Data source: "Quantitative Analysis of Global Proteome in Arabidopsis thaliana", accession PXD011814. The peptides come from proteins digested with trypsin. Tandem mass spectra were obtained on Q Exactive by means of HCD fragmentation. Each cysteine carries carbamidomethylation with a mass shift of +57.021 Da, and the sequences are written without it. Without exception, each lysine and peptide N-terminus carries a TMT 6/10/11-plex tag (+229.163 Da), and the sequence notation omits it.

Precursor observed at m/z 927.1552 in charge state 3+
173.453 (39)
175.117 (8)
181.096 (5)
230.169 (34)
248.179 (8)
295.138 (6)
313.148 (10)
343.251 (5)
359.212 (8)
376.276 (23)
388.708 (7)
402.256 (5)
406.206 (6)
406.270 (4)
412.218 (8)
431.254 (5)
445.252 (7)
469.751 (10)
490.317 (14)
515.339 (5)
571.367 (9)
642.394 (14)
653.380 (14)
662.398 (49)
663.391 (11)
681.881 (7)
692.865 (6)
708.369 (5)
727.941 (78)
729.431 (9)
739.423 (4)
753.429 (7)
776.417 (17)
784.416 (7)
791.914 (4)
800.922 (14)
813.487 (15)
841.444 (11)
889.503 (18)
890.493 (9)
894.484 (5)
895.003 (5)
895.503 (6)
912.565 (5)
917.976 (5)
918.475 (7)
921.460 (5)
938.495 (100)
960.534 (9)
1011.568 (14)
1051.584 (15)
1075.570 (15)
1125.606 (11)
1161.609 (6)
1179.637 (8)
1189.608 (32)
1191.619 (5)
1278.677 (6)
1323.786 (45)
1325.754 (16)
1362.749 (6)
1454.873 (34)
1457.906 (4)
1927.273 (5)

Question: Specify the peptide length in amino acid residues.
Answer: Peptide length = 21 residues.

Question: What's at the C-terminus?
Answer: Lysine, written K.

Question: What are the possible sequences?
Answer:
#1 ATLM[+15.9949]NIADNPTNVQLPGMYNK, 99%

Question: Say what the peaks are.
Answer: 376.276 (y1), 490.317 (y2), 653.380 (y3), 784.416 (y4), 841.444 (y5), 938.495 (y6), 469.751 (y6^2), 1051.584 (y7), 1179.637 (y8), 402.256 (b2), 515.339 (b3), 776.417 (b5), 889.503 (b6), 960.534 (b7), 1075.570 (b8), 1189.608 (b9), 921.460 (y6-NH3), 1011.568 (b8-CH4SO), 1125.606 (b9-CH4SO), 1161.609 (a9), 295.138 (internal NPT-H2O), 313.148 (internal NPT), 412.218 (internal PTNV), 230.169 (cleaved tag)

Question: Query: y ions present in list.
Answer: y1, y2, y3, y4, y5, y6, y7 and y8.

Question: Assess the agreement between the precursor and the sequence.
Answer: The deviation from the calculated m/z of 927.1556 is -0.4 ppm.